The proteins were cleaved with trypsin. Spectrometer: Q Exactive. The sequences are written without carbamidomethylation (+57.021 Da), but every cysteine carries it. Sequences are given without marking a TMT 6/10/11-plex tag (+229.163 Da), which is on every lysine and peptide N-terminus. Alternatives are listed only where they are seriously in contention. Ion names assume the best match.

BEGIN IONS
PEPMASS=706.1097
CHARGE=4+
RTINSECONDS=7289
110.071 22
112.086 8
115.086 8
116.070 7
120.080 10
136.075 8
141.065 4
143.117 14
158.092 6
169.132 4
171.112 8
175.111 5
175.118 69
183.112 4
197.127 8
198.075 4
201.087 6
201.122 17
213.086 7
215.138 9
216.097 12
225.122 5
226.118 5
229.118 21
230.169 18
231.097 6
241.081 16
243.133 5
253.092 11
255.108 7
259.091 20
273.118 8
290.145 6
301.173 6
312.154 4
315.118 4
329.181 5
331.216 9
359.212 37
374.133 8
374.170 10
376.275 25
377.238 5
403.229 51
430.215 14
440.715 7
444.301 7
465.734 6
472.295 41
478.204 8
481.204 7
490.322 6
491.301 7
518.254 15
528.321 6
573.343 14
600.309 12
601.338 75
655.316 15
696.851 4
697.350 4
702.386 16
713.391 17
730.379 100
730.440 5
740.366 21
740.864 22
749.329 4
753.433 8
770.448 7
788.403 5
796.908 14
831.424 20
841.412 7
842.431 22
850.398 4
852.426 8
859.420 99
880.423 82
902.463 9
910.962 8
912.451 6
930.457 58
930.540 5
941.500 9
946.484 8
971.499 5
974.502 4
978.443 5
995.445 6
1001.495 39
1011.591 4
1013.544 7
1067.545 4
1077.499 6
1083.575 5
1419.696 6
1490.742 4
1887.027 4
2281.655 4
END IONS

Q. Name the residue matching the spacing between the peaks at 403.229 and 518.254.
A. Gap of 115.025 observed, consistent with residue mass 115.027 for aspartate (D).

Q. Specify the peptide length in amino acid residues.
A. 22 residues long.

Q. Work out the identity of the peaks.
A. 175.118 y1; 290.145 y2; 403.229 y3; 518.254 y4; 655.316 y5; 880.423 y7; 440.715 y7++; 995.445 y8; 696.851 y11++; 740.366 y12++; 796.908 y13++; 910.962 y15++; 946.484 y16++; 359.212 b1; 472.295 b2; 601.338 b3; 730.379 b4; 859.420 b5; 930.457 b6; 1001.495 b7; 971.499 b15++; 158.092 y1-NH3; 273.118 y2-NH3; 852.426 y14-H2O++; 841.412 b5-H2O; 912.451 b6-H2O; 331.216 a1; 444.301 a2; 573.343 a3; 702.386 a4; 831.424 a5; 902.463 a6; 143.117 AV-CO internal; 171.112 AV internal; 183.112 LS-H2O internal; 201.087 EA internal; 201.122 LS internal; 213.086 DP internal; 215.138 IE-CO internal; 216.097 SQ internal; 225.122 IE-H2O internal; 226.118 PQ internal; 229.118 VE internal; 231.097 EQ(+0.98)-CO internal; 241.081 EQ(+0.98)-H2O internal; 243.133 IE internal; 253.092 HD internal; 259.091 EQ(+0.98) internal; 329.181 LSQ internal; 478.204 DPQH internal; 481.204 HDLD internal; 110.071 imm(H); 112.086 imm(R-NH3); 230.169 whole tag; 697.350 y11++ M+1; 740.864 y12++ M+1

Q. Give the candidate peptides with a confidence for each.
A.
1) EIEQ(+0.98)EAAVELSQLRDPQHDLDR - 99%